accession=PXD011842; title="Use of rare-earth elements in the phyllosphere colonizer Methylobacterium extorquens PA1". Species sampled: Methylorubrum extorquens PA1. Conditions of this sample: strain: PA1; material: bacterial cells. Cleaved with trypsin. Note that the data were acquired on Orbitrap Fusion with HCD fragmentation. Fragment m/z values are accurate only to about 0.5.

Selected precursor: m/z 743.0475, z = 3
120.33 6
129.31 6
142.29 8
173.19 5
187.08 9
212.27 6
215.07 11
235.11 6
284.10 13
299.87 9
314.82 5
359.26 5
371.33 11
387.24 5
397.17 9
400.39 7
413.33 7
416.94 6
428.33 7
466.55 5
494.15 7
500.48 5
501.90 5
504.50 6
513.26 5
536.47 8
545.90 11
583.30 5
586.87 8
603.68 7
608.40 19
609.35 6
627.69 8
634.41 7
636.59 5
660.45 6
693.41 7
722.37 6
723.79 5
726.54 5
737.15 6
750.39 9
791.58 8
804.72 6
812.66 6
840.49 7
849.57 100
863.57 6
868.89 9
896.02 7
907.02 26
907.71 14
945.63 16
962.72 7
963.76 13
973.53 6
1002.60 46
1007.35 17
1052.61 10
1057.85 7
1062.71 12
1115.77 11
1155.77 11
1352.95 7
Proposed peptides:
  LTSLDPTFFDKSQSGEIVSR	secure, 99%
Elemental formula: C98H155N25O34
Calculated mass: 2226.1168 Da
Explained intensity: 39%
Bond coverage: 8 of 19
Peak annotations: 849.57: y15(2+), 907.02: y16(2+), 1007.35: y18(2+), 963.76: y17(2+), 284.10: b3-H2O, 215.07: b2, 545.90: y10(2+), 187.08: a2, 397.17: b4-H2O, 750.39: y13(2+), 868.89: b16-NH3(2+) or b16-H2O(2+), 1057.85: y19(2+), 840.49: y15-H2O(2+), 660.45: y6, 737.15: parent-H2O(3+), 387.24: a4